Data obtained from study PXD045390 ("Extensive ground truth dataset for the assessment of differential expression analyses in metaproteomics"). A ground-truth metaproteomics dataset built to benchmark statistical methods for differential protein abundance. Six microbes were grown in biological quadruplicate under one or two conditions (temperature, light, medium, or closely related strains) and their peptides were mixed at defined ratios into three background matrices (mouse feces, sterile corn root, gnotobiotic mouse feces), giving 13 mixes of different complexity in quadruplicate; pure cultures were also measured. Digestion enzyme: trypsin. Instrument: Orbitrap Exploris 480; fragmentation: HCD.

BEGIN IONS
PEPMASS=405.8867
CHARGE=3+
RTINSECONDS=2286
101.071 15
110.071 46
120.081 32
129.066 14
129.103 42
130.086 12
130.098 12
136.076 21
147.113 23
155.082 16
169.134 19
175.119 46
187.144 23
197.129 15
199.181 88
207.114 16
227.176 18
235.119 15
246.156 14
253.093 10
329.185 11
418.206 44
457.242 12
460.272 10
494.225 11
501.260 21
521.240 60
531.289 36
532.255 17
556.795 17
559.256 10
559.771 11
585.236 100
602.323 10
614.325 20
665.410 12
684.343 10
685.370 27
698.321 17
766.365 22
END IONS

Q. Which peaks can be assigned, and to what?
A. 175.119 (y1), 418.206 (y3), 531.289 (y4), 602.323 (y5), 501.260 (y8^2+), 614.325 (b5), 685.370 (b6), 197.129 (b2-18), 187.144 (a2), 101.071 (immonium Q)

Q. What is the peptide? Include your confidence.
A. TIRDQALNER
Match confidence: confident
Not ruled out: none close

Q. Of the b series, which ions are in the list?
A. b5 and b6.